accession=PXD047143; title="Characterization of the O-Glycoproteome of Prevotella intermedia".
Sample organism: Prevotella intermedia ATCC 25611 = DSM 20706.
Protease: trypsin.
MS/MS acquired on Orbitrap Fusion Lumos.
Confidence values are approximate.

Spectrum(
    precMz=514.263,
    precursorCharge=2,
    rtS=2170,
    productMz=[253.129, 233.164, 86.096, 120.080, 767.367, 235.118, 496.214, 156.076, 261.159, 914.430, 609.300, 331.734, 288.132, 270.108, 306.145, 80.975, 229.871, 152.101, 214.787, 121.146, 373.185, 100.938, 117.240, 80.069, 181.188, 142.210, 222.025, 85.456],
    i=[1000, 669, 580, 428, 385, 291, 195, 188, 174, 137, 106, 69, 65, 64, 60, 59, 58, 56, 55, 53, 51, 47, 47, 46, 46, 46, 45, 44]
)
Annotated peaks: y1 = 156.076, y2 = 253.129, y5 = 496.214, y6 = 609.300, y8 = 767.367, y9 = 914.430, b2 = 261.159, y2-H2O = 235.118, a2 = 233.164, int FGT-H2O = 288.132, int FGT = 306.145, imm(L/I) = 86.096, imm(F) = 120.080
Proposed peptides:
1. IFGTLGADPH, probability 99%
PTMs: none
Calculated mass: 1026.5134 Da
Intensity explained: 84%
Cleavages seen: 6 of 9
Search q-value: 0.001
Specificity: one end was not made by the enzyme